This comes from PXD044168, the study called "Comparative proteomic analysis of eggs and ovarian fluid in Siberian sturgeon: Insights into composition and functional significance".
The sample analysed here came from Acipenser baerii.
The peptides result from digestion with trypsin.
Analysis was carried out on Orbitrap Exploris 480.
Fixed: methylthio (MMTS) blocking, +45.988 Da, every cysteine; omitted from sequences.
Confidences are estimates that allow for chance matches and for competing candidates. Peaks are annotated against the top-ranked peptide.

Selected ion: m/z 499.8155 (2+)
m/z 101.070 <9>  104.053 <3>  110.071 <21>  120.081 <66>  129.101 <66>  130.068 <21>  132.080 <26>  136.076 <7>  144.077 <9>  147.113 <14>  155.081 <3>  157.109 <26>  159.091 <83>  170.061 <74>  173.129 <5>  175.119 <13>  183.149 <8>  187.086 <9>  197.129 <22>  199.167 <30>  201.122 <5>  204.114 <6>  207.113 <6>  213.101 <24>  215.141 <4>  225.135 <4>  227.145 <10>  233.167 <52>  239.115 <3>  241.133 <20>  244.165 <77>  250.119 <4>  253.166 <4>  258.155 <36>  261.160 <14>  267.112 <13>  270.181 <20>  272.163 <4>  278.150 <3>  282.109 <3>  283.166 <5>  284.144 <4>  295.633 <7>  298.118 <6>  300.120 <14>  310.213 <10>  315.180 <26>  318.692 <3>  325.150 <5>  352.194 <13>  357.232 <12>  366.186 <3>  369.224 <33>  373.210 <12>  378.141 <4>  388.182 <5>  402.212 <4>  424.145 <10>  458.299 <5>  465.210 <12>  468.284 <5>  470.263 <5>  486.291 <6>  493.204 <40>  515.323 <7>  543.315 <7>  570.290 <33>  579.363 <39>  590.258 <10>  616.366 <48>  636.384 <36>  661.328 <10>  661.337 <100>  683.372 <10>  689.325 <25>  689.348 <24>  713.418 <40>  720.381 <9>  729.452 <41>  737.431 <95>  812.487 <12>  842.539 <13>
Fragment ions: 147.113 [y1 +K], 244.165 [y2 +P], 515.323 [y5 +SAL], 616.366 [y6 +T], 729.452 [y7 +L], 842.539 [y8 +I], 270.181 [b3 +GVI], 129.101 [a2]
Peptide candidates:
1. GVILTSALPK (confidence 99%)
PTMs: none
Chemical formula: C46H83N11O13
Monoisotopic mass: 997.6172 Da
Error: -0.7 ppm
Matched intensity: 17%
Backbone bonds with an ion: 6 of 9
Neutral mass: 997.616 Da
Residues whose order the peaks leave open: G1-V2, S6-L8